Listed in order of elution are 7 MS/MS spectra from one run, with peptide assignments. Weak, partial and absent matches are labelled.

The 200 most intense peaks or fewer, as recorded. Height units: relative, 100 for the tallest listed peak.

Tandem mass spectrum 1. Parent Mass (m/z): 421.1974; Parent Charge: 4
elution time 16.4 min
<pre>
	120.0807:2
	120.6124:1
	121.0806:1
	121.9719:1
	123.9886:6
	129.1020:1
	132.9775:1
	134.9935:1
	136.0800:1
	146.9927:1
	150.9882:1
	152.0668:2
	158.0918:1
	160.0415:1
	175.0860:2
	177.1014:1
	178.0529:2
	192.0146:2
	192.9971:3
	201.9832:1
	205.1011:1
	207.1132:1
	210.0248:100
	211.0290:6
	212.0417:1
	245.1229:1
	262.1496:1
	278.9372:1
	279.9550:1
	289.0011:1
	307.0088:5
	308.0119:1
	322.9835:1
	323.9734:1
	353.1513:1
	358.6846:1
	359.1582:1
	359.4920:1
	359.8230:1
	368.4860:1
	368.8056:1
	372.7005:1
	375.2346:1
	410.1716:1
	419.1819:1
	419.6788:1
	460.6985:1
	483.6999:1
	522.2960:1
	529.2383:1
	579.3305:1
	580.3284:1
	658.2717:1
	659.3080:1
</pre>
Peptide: (+42.01)-HEERQDEHGFISR
Confidence: 0.30
Assigned peaks: 120.0807 -> F immonium, 158.0918 -> y1-NH3, 245.1229 -> y2-NH3, 262.1496 -> y2, 353.1513 -> b5-NH3++, 368.4860 -> b8+++, 375.2346 -> y3, 410.1716 -> a3, 419.1819 -> b6++, 483.6999 -> b7++, 522.2960 -> y4, 579.3305 -> y5, 580.3284 -> y5 isotope

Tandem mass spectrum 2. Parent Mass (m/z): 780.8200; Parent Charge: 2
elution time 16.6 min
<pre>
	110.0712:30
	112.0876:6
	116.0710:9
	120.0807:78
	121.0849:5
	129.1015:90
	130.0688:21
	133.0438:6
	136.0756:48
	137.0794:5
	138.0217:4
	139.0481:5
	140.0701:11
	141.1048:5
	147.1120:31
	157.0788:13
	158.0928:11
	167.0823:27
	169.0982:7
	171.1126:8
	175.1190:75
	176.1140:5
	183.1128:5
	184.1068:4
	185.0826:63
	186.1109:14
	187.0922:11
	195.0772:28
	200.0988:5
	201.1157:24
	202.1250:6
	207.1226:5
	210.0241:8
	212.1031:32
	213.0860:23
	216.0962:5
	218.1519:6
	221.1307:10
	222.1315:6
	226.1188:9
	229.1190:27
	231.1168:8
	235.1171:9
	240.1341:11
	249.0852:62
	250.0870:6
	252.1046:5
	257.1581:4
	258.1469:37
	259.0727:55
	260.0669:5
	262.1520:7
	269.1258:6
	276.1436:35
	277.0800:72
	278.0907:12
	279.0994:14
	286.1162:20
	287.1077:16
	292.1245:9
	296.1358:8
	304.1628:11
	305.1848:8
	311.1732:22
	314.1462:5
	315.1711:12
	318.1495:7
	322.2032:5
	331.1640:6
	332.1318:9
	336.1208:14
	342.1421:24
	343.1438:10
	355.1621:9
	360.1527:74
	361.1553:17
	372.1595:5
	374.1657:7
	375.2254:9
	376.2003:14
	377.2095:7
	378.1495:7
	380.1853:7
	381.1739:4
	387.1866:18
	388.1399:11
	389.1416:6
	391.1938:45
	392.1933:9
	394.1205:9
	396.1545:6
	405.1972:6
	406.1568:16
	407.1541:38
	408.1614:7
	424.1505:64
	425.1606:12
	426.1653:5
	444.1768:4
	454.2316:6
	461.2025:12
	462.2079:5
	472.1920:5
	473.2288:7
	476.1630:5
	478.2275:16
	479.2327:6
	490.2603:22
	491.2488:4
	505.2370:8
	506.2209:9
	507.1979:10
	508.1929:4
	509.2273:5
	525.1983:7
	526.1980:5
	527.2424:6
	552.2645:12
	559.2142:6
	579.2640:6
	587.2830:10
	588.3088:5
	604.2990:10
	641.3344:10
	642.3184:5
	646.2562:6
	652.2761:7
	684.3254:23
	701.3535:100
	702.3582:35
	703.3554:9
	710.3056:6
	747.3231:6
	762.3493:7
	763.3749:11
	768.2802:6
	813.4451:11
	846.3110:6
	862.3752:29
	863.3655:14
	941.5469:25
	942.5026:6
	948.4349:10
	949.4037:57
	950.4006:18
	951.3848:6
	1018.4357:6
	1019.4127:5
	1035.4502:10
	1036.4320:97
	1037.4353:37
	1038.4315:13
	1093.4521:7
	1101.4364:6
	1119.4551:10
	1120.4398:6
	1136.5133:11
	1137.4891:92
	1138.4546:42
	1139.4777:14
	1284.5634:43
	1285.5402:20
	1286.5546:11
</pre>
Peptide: M(+15.99)EFTSSC(+57.02)PN(+0.98)VSER
Confidence: 0.55
Assigned peaks: 112.0876 -> R-NH3 immonium, 120.0807 -> F immonium, 121.0849 -> F immonium isotope, 133.0438 -> C(cam) immonium, 158.0928 -> y1-NH3, 175.1190 -> y1, 213.0860 -> b2-CH4SO, 259.0727 -> b2-H2O, 277.0800 -> b2, 304.1628 -> y2, 360.1527 -> b3-CH4SO, 361.1553 -> b3-CH4SO isotope, 374.1657 -> y3-NH3, 391.1938 -> y3, 392.1933 -> y3 isotope, 396.1545 -> a3, 424.1505 -> b3, 461.2025 -> b4-CH4SO, 462.2079 -> b4-CH4SO isotope, 473.2288 -> y4-NH3, 490.2603 -> y4, 507.1979 -> b4-H2O, 525.1983 -> b4, 587.2830 -> y5-H2O, 684.3254 -> y6-H2O, 862.3752 -> y7, 949.4037 -> y8, 950.4006 -> y8 isotope, 1018.4357 -> y9-H2O, 1019.4127 -> y9-NH3, 1036.4320 -> y9, 1037.4353 -> y9 isotope, 1038.4315 -> y9 2nd isotope, 1119.4551 -> y10-H2O, 1120.4398 -> y10-NH3, 1137.4891 -> y10, 1284.5634 -> y11

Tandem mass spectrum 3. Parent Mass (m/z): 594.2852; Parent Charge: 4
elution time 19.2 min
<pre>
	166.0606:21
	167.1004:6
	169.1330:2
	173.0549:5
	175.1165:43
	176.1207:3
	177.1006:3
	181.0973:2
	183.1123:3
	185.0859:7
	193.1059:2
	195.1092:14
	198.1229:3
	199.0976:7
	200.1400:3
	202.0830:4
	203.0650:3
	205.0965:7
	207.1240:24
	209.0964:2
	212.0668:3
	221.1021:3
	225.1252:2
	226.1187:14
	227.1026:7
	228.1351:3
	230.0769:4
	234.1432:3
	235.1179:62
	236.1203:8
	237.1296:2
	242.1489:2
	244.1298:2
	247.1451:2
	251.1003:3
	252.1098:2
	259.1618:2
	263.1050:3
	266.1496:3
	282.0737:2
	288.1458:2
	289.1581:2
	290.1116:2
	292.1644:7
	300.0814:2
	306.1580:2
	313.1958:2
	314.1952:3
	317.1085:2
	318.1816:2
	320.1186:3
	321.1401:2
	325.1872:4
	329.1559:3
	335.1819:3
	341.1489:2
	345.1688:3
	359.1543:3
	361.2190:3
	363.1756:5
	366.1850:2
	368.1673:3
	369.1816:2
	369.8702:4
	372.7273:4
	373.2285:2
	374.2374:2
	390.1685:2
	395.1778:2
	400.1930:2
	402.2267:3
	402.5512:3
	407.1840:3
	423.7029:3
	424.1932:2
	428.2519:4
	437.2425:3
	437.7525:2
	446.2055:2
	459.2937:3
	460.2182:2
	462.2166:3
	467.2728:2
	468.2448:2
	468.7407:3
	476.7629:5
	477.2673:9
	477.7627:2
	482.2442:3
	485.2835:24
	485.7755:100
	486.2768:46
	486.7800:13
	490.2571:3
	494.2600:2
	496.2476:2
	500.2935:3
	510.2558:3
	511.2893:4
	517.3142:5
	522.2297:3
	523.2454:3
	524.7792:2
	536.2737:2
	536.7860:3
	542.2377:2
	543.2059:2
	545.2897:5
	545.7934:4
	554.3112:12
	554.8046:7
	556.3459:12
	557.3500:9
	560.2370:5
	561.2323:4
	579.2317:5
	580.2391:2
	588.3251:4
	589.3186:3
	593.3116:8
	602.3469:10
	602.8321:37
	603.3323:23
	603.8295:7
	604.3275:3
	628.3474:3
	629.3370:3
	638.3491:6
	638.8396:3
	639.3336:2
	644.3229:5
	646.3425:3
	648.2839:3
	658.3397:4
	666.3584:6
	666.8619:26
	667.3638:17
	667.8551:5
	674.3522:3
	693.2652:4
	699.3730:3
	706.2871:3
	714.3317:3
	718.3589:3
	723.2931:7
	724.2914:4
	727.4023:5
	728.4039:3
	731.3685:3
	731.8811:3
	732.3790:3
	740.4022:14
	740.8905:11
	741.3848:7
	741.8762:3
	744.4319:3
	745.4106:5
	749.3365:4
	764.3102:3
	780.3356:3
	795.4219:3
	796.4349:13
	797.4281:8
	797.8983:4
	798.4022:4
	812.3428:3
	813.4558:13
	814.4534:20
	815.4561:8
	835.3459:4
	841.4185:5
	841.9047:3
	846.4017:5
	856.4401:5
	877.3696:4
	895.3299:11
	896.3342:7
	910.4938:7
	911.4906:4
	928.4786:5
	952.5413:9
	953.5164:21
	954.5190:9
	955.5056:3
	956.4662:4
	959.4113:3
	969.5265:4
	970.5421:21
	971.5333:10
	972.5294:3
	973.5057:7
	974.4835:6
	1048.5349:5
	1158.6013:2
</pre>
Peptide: GDYKDNSDFGAPHPQ(+0.98)VQSVRR
Confidence: 0.80
Also possible: GDYKDNSDFGAPHPQVQ(+0.98)SVRR 0.15
Assigned peaks (top candidate): 173.0549 -> b2, 175.1165 -> y1, 176.1207 -> y1 isotope, 177.1006 -> internal FG-CO, 200.1400 -> internal VQ-CO, 202.0830 -> internal NS, 203.0650 -> internal SD, 205.0965 -> internal FG, 207.1240 -> internal PH-CO, 226.1187 -> internal GAP, 227.1026 -> internal PQ(+0.98), 228.1351 -> internal VQ, 230.0769 -> internal DN, 235.1179 -> internal PH, 236.1203 -> internal PH isotope, 244.1298 -> internal KD, 259.1618 -> y4++, 292.1644 -> internal YK, 306.1580 -> internal APH, 314.1952 -> y2-NH3, 317.1085 -> internal DNS, 363.1756 -> internal GAPH, 369.8702 -> y9+++, 372.7273 -> y6++, 373.2285 -> y6++ isotope, 402.2267 -> y10+++, 428.2519 -> y7-H2O++, 437.2425 -> y7++, 446.2055 -> b4-H2O, 476.7629 -> y8-H2O++, 477.2673 -> y8-NH3++, 485.7755 -> y8++, 486.2768 -> y8++ isotope, 486.7800 -> y8++ 2nd isotope, 500.2935 -> y4-NH3, 517.3142 -> y4, 545.2897 -> y9-H2O++, 545.7934 -> y9-H2O++ isotope, 554.3112 -> y9++, 561.2323 -> b5-H2O, 579.2317 -> b5, 580.2391 -> b5 isotope, 602.8321 -> y10++, 603.3323 -> y10++ isotope, 603.8295 -> y10++ 2nd isotope, 604.3275 -> y10++ 3rd isotope, 628.3474 -> y5-NH3, 629.3370 -> y11-H2O++, 638.3491 -> y11++, 658.3397 -> y12-NH3++, 666.8619 -> y12++, 667.3638 -> y12++ isotope, 731.8811 -> y13-NH3++, 732.3790 -> y13-NH3++ isotope, 740.4022 -> y13++, 744.4319 -> y6, 797.8983 -> y14++, 798.4022 -> y14++ isotope, 841.4185 -> y15++, 895.3299 -> b8, 896.3342 -> b8 isotope, 952.5413 -> y8-H2O, 953.5164 -> y8-NH3, 954.5190 -> y8-NH3 isotope, 970.5421 -> y8

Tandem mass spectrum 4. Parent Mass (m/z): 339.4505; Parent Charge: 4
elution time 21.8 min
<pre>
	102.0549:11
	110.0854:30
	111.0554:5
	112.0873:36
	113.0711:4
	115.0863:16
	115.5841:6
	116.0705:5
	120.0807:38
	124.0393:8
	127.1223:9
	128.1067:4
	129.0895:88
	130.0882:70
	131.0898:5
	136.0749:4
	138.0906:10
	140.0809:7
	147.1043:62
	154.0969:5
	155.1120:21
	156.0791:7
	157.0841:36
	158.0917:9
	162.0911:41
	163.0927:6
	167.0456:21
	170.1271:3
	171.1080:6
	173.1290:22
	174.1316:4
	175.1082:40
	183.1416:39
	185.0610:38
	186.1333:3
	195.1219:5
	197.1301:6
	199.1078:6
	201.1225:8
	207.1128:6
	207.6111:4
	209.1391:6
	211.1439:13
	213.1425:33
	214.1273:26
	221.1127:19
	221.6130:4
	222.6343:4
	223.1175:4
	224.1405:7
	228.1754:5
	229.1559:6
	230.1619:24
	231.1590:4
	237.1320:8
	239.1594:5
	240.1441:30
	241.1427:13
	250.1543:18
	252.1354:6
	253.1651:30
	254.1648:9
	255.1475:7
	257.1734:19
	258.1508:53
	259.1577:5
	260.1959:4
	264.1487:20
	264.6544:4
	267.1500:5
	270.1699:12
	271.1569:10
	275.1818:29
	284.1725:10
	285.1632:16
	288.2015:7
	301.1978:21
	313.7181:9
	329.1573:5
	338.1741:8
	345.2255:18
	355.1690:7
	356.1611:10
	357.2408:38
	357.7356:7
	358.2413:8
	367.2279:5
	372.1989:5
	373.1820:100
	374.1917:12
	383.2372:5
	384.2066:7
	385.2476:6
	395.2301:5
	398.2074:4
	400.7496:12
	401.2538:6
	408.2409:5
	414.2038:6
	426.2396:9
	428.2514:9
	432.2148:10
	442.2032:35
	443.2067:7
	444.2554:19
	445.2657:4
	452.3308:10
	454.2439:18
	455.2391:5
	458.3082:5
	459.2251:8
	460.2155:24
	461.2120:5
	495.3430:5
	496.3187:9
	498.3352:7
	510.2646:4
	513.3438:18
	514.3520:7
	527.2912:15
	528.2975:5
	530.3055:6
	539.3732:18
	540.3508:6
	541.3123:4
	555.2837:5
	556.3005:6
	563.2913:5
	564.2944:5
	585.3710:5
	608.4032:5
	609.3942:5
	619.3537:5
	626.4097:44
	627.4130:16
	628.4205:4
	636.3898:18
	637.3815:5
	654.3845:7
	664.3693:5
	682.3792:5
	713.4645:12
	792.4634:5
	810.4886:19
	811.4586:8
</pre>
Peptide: unassigned

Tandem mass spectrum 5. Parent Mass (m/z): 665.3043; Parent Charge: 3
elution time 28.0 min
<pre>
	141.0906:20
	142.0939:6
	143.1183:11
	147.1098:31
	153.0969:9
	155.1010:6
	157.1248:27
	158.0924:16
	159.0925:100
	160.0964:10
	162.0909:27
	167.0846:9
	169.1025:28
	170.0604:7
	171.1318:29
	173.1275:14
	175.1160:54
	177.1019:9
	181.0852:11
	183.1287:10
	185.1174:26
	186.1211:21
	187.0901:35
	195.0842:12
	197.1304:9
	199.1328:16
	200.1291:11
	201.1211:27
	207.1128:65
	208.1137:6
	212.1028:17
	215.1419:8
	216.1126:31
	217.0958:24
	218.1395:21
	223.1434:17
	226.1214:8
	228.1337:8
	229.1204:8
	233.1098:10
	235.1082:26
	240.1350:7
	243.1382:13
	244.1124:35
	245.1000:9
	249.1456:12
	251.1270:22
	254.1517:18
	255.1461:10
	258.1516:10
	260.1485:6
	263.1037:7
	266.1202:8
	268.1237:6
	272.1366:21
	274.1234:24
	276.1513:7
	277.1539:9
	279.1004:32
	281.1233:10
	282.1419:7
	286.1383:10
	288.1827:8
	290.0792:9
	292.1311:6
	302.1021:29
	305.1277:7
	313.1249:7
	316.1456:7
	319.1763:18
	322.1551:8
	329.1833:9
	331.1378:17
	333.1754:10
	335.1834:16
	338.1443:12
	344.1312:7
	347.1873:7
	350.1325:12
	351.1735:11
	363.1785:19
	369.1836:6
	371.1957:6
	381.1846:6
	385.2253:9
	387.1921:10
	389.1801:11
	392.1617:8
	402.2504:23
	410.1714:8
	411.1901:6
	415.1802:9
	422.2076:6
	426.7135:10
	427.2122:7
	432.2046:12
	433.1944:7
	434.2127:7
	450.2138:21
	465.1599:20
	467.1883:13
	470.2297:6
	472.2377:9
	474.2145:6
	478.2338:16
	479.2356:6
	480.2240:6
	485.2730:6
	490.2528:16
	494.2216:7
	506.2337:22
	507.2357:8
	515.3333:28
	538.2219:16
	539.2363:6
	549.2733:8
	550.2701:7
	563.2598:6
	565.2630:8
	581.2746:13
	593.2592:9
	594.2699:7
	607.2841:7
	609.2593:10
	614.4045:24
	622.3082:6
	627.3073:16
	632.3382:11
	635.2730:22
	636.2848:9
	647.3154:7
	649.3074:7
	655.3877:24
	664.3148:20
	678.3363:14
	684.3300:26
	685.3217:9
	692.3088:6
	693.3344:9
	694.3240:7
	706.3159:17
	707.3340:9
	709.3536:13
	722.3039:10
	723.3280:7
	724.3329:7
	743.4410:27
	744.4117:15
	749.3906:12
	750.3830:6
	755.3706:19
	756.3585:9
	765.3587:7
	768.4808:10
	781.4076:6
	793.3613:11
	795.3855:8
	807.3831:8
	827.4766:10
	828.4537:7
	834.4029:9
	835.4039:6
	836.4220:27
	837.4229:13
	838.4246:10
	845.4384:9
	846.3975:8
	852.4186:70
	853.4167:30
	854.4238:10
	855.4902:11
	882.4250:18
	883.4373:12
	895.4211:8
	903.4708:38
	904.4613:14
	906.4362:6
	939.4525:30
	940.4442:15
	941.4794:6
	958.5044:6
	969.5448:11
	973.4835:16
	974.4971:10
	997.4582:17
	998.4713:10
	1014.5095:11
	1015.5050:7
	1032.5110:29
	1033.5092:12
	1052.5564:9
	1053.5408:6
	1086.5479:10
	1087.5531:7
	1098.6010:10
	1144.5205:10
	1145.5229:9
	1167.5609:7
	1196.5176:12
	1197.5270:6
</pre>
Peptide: FSGWYDADLSPAGHE(+14.02)EAK
Confidence: 0.20
Also possible: FSGWYDADLSPAGHEE(+14.02)AK 0.20
Assigned peaks (top candidate): 147.1098 -> y1, 159.0925 -> W immonium, 160.0964 -> W immonium isotope, 201.1211 -> y2-NH3, 207.1128 -> a2, 208.1137 -> a2 isotope, 217.0958 -> b2-H2O, 235.1082 -> b2, 274.1234 -> b3-H2O, 292.1311 -> b3, 329.1833 -> y3-H2O, 331.1378 -> internal SGW, 338.1443 -> internal GHE(+14.02), 347.1873 -> y3, 350.1325 -> internal YDA, 363.1785 -> internal PAGH, 369.1836 -> y7-H2O++, 415.1802 -> internal DADL, 426.7135 -> y8++, 427.2122 -> y8++ isotope, 465.1599 -> internal YDAD, 467.1883 -> internal GHE(+14.02)E, 470.2297 -> y9++, 472.2377 -> y4-H2O, 490.2528 -> y4, 506.2337 -> internal PAGHE(+14.02), 507.2357 -> internal PAGHE(+14.02) isotope, 627.3073 -> y5, 635.2730 -> internal PAGHE(+14.02)E, 684.3300 -> y6, 755.3706 -> y7, 834.4029 -> y8-H2O, 835.4039 -> y8-H2O isotope, 852.4186 -> y8, 853.4167 -> y8 isotope, 854.4238 -> y8 2nd isotope, 939.4525 -> y9, 1167.5609 -> y11

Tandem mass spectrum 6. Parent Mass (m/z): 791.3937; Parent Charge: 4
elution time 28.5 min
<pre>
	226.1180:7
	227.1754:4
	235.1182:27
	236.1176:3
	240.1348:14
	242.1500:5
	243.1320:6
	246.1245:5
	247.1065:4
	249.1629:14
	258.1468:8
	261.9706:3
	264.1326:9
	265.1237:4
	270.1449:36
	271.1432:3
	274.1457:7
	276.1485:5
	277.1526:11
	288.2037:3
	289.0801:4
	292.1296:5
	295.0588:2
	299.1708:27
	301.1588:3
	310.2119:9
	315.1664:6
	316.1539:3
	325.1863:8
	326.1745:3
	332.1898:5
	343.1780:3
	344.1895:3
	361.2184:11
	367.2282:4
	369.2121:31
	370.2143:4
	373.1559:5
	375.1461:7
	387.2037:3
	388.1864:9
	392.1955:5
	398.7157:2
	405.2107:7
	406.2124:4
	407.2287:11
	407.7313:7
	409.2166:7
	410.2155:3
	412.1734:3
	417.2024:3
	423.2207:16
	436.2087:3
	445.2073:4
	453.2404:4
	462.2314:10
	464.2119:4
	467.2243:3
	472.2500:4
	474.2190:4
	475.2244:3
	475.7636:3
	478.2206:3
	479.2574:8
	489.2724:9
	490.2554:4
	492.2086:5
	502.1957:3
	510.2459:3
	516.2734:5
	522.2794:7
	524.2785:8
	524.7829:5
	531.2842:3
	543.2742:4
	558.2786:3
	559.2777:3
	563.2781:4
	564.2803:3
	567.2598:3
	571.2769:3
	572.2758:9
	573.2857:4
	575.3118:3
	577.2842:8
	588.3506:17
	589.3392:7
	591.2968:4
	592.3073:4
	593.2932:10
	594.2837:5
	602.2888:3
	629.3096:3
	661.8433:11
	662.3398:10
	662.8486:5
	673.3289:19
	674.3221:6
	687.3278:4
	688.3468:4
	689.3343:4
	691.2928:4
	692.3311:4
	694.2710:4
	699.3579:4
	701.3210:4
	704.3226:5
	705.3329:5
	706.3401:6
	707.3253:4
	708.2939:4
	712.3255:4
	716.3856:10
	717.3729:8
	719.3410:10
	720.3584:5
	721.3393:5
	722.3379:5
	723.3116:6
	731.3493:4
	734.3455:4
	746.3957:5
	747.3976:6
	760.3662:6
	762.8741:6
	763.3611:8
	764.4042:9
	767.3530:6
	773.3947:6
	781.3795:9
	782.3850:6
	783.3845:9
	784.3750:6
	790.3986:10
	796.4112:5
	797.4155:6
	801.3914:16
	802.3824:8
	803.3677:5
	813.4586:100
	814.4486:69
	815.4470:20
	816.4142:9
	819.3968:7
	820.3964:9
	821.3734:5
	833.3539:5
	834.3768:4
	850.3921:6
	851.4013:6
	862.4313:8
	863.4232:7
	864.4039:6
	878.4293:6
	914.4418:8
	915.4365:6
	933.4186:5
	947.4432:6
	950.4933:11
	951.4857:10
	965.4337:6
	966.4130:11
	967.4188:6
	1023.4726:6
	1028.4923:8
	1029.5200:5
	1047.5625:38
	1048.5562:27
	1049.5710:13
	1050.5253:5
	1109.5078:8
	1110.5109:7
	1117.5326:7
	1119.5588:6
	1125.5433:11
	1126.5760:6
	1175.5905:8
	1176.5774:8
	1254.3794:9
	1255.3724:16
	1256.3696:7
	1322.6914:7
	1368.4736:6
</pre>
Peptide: GLQYLLEKGDYKDN(+0.98)SDFGAPHPQVQSVR
Confidence: 0.85
Modifications: deamidation on N14
Chemical formula: C140H212N38O46
Assigned peaks: 226.1180 -> internal GAP, 299.1708 -> b3, 315.1664 -> internal EKG, 325.1863 -> internal PQV, 344.1895 -> y3-NH3, 361.2184 -> y3, 398.7157 -> y7-NH3++, 405.2107 -> internal LQY, 406.2124 -> internal LQY isotope, 407.2287 -> y7++, 407.7313 -> y7++ isotope, 445.2073 -> b4-NH3, 453.2404 -> internal PQVQ, 462.2314 -> b4, 464.2119 -> internal KGDY, 472.2500 -> y4-NH3, 475.7636 -> y8++, 489.2724 -> y4, 524.2785 -> y9++, 524.7829 -> y9++ isotope, 558.2786 -> b5-NH3, 575.3118 -> b5, 588.3506 -> y5, 661.8433 -> y12++, 662.3398 -> y12++ isotope, 762.8741 -> y14++, 796.4112 -> y7-NH3, 813.4586 -> y7, 820.3964 -> y15++, 863.4232 -> b15++, 950.4933 -> y8, 1023.4726 -> y18++, 1047.5625 -> y9, 1109.5078 -> y20++, 1322.6914 -> y12

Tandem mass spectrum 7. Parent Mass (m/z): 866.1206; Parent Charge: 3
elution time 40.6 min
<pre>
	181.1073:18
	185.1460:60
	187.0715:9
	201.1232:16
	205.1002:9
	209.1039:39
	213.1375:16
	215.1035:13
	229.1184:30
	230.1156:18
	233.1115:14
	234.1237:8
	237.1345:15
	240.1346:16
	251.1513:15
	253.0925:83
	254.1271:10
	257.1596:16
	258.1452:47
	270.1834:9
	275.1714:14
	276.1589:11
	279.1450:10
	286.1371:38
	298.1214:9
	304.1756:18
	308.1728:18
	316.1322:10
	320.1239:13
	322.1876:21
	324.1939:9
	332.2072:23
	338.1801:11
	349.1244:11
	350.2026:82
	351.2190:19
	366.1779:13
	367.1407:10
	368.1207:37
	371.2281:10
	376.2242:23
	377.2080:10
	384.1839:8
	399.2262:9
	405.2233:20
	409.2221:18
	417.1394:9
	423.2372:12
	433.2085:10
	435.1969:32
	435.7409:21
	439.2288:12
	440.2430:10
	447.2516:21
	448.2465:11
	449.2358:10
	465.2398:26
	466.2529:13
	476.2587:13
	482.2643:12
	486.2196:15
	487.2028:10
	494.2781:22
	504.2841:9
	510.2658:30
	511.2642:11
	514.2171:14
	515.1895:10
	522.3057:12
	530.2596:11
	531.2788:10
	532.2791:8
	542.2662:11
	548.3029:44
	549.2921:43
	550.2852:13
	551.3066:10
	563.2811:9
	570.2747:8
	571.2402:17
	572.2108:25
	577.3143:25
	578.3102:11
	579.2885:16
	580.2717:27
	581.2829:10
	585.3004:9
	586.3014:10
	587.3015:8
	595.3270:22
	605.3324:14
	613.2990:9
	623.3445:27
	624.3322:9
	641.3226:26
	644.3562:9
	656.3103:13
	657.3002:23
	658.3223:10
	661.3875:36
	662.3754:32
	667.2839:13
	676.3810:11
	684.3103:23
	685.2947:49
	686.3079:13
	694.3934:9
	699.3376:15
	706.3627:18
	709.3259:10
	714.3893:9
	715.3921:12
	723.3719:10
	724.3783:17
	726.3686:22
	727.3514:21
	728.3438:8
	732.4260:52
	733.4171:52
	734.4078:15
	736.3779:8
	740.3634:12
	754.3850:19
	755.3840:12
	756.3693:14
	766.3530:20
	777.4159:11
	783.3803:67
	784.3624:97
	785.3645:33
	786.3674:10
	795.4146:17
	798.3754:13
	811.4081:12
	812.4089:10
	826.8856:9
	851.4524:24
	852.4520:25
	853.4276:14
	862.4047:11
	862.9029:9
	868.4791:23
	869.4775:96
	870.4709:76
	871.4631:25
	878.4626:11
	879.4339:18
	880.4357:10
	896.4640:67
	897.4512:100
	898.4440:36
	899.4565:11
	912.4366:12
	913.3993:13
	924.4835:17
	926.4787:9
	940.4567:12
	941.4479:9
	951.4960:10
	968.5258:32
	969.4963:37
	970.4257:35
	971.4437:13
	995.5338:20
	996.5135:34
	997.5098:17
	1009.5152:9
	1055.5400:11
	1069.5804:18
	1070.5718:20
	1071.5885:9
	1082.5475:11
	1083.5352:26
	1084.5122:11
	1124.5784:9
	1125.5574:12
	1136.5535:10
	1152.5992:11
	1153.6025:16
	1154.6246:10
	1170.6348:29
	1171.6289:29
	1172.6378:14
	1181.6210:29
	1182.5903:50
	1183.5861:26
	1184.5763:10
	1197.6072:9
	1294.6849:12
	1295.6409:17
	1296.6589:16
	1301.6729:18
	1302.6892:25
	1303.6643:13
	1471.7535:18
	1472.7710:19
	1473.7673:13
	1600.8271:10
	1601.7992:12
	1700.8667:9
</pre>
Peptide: VIHDN(+0.98)FGIVEGLMTTVHAITATQK
Confidence: 0.65
Assigned peaks: 257.1596 -> y2-H2O, 258.1452 -> y2-NH3, 270.1834 -> internal GIV, 275.1714 -> y2, 286.1371 -> internal VEG, 308.1728 -> internal VHA, 320.1239 -> internal N(+0.98)FG, 322.1876 -> y6-H2O++, 332.2072 -> b3-H2O, 338.1801 -> internal TVH, 366.1779 -> internal IHD, 368.1207 -> internal HDN(+0.98), 376.2242 -> y3, 399.2262 -> internal GIVE, 409.2221 -> internal TVHA, 423.2372 -> internal HAIT, 433.2085 -> internal N(+0.98)FGI, 439.2288 -> internal TTVH, 447.2516 -> y4, 465.2398 -> b4, 476.2587 -> y9-NH3++, 515.1895 -> internal HDN(+0.98)F, 531.2788 -> y5-NH3, 548.3029 -> y5, 563.2811 -> b10++, 577.3143 -> y11-NH3++, 580.2717 -> b5, 644.3562 -> y6-NH3, 661.3875 -> y6, 709.3259 -> b6-H2O, 715.3921 -> y7-NH3, 727.3514 -> b6, 732.4260 -> y7, 756.3693 -> a7, 766.3530 -> b7-H2O, 784.3624 -> b7, 785.3645 -> b7 isotope, 786.3674 -> b7 2nd isotope, 852.4520 -> y8-NH3, 869.4775 -> y8, 879.4339 -> b8-H2O, 880.4357 -> b8-H2O isotope, 897.4512 -> b8, 996.5135 -> b9, 997.5098 -> b9 isotope, 1069.5804 -> y10, 1125.5574 -> b10, 1152.5992 -> b22-H2O++, 1153.6025 -> y11-NH3, 1170.6348 -> y11, 1171.6289 -> y11 isotope, 1172.6378 -> y11 2nd isotope, 1182.5903 -> b11, 1183.5861 -> b11 isotope, 1295.6409 -> b12, 1301.6729 -> y12, 1600.8271 -> y15

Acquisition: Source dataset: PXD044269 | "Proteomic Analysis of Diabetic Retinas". This one is from Mus musculus. The study asks how diabetes changes the retinal proteome and O-glycoproteome in mice. Retinas from streptozotocin-induced diabetic and vehicle-treated control mice were taken 12 weeks after injection and analysed by global GeLC-MS/MS proteomics, with a separate O-glycan enriched workflow. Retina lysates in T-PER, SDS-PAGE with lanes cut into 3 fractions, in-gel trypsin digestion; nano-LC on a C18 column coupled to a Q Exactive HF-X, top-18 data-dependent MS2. The sample: strain: C57BL/6J; material: retina; extract: global proteome (no glycan enrichment). Protein cleavage by trypsin.